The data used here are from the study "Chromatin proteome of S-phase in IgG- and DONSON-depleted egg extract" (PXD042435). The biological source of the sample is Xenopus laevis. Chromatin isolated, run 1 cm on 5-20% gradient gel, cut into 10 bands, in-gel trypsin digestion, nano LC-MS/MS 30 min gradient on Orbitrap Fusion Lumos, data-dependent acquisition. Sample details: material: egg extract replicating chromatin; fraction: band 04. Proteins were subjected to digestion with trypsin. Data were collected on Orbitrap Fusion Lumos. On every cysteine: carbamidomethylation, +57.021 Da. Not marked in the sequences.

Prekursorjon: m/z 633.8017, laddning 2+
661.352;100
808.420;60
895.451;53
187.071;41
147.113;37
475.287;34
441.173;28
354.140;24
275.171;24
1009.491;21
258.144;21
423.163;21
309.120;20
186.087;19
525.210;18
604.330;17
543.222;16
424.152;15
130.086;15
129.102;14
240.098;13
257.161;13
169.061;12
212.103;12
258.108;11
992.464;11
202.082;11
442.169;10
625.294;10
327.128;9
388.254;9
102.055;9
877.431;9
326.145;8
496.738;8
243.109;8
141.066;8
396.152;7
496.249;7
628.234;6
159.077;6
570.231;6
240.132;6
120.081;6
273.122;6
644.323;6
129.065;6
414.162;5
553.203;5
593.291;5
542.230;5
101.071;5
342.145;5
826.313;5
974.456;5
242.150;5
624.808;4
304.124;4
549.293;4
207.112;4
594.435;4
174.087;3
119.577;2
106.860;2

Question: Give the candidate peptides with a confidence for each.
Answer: {"EGANSFGESLQK": "99%"}

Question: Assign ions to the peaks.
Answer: 661.352 = y6, 808.420 = y7, 895.451 = y8, 187.071 = b2, 147.113 = y1, 475.287 = y4, 441.173 = b5-H2O, 354.140 = b4-H2O, 275.171 = y2, 1009.491 = y9, 258.144 = y2-NH3, 186.087 = int(AN), 604.330 = y5, 130.086 = y1-NH3, 129.102 = y1-H2O, 240.098 = b3-H2O, 257.161 = y2-H2O, 169.061 = b2-H2O, 258.108 = b3, 992.464 = y9-NH3, 202.082 = int(NS), 625.294 = precursor-NH3^2+, 388.254 = y3, 102.055 = a1, 496.738 = y9-NH3^2+, 243.109 = int(GAN), 496.249 = y9-H2O^2+, 159.077 = a2, 120.081 = imm(F), 273.122 = int(ANS), 644.323 = y6-NH3, 129.065 = int(GA), 101.071 = imm(Q), 242.150 = int(LQ), 174.087 = int(NS-CO)

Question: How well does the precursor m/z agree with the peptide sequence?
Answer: Since the calculated m/z is 633.8017, the error works out to 0.0 ppm.

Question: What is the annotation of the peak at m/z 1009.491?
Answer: Ion: y9. m/z: 1009.491. Corresponds to the last 9 residues (NSFGESLQK), charge 1+.

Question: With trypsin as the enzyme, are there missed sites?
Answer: No missed sites.

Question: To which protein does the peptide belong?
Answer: MGC83295 protein (nup205.S, Q642R6), residues 1965 to 1976; number of other genes with the same peptide: 2.